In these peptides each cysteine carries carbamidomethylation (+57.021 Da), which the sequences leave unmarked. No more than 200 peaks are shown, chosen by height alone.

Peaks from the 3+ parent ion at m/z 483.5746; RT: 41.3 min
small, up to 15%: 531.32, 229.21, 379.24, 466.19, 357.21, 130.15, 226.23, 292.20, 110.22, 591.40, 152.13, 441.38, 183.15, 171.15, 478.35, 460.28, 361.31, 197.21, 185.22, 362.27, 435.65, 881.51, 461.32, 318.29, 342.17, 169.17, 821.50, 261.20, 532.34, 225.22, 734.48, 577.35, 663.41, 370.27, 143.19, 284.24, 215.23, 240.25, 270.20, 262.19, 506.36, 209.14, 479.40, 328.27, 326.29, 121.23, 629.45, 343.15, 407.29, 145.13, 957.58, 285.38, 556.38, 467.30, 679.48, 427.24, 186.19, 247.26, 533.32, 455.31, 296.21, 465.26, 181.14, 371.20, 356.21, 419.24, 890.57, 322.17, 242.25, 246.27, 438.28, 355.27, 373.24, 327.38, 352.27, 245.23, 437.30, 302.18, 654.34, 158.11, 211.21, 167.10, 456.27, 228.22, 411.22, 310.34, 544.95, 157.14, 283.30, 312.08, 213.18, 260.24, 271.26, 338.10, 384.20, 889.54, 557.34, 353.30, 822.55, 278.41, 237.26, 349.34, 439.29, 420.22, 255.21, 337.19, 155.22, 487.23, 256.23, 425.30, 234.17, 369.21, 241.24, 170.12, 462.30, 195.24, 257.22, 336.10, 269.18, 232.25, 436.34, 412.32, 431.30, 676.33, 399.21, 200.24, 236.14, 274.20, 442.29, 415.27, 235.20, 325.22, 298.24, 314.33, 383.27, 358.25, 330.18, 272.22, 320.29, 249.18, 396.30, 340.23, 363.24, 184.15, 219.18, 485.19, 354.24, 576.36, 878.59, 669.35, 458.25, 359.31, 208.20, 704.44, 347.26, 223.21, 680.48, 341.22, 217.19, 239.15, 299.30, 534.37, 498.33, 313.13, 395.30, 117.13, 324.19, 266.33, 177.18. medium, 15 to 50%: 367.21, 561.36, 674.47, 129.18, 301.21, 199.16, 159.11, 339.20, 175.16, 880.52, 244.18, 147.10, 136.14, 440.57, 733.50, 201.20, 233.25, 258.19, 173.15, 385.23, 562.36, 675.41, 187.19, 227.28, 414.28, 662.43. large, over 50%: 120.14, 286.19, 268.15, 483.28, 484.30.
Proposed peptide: SSWMSHAALVFGR
P(correct): 99%
Theoretical neutral mass: 1447.7031 Da | Precursor error: -0.7 ppm | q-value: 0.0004 | Observed mass: 1447.702 Da | Order not shown by the fragments: S1-M4, S5-H6, G12-R13
Explained peaks: 120.14 (immonium F), 367.21 (y7++), 561.36 (b5-H2O), 159.11 (immonium W), 175.16 (y1 or b2), 147.10 (a2), 733.50 (y7), 562.36 (b5-H2O isotope), 662.43 (y6), 379.24 (y3), 110.22 (immonium H), 591.40 (y5), 478.35 (y4), 361.31 (b3 or y3-H2O), 734.48 (y7 isotope), 957.58 (y9), 232.25 (y2)

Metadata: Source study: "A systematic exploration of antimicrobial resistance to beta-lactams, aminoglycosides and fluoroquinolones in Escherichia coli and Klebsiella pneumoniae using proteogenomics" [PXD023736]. Species sampled: Escherichia coli. Recorded for this sample: material: cell pellet; medium: Mueller-Hinton II broth; time: overnight culture. Proteins were proteolysed with trypsin. The spectra come from Orbitrap Fusion Lumos, and fragmentation was by HCD. Fragment m/z values are accurate only to about 0.5.